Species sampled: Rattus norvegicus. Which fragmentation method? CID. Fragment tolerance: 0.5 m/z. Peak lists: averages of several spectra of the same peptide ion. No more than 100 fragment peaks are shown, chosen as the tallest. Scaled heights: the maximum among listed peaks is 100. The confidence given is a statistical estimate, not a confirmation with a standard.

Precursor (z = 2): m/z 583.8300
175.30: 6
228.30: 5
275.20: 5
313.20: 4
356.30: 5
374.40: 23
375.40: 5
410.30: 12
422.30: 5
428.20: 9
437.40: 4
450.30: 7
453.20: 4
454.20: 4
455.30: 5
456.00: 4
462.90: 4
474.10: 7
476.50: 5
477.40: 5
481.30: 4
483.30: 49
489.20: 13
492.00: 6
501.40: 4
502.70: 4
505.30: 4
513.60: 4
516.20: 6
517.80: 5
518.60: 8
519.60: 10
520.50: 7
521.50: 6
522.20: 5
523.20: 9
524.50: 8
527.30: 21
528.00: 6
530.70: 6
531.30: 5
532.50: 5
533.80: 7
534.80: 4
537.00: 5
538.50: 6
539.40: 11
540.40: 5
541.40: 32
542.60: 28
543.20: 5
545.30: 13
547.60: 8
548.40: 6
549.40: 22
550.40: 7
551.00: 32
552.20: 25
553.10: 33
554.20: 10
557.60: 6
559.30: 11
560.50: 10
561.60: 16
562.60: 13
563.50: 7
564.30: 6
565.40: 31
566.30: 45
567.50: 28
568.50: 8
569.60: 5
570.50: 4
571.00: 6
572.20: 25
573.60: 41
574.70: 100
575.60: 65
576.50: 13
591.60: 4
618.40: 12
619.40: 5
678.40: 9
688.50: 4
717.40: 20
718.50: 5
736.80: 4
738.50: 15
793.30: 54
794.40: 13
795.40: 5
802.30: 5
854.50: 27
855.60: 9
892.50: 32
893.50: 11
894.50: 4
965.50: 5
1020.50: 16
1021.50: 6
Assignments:
  275.20 y_2 +KK
  374.40 y_3 +V
  489.20 y_4 +D
  618.40 y_5 +E
  717.40 y_6 +V
  854.50 y_7 +H
  527.30 y_9++ +AQ
  313.20 b_3 +IAQ
  450.30 b_4 +H
  549.40 b_5 +V
  678.40 b_6 +E
  793.30 b_7 +D
  892.50 b_8 +V
  1020.50 b_9 +K
  356.30 y_3-H2O
  965.50 y_8-NH3
  531.30 b_5-H2O
  422.30 a_4
  574.70 prec-H2O++
  375.40 y_3 isotope
  550.40 b_5 isotope
  619.40 y_5 isotope
  718.50 y_6 isotope
  794.40 b_7 isotope
  855.60 y_7 isotope
  893.50 b_8 isotope
  1021.50 b_9 isotope
Peptide candidates:
- IAQHVEDVKK	99%
PTMs: none
Chemical formula: C51H87N15O16
Backbone bonds with an ion: 8 of 9
Stretches of unproven order: A2-Q3